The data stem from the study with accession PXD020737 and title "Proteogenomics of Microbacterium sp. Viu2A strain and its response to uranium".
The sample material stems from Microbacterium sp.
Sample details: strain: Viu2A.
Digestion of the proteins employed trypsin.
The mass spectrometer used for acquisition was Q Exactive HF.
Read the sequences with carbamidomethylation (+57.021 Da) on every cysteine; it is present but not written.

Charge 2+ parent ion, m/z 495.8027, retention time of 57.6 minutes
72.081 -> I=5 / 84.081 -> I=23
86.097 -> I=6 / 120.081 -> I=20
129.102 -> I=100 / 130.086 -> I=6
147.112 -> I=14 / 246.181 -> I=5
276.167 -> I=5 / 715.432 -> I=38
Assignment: FKGLEGLVK - 90%
Modifications: none | Theoretical neutral mass: 989.5910 Da | Precursor error: -0.1 ppm | Share of listed intensity explained: 100% | Measured neutral mass: 989.591 Da | Order not fixed by the main ion series: F1-K2, G3-L7
Identified fragments:
72.081 -> I=5 imm. V / 84.081 -> I=23 imm. K-NH3
86.097 -> I=6 imm. L/I / 120.081 -> I=20 imm. F
129.102 -> I=100 y(1)-H2O / 130.086 -> I=6 y(1)-NH3
147.112 -> I=14 y(1) / 246.181 -> I=5 y(2)
276.167 -> I=5 b(2) / 715.432 -> I=38 y(7)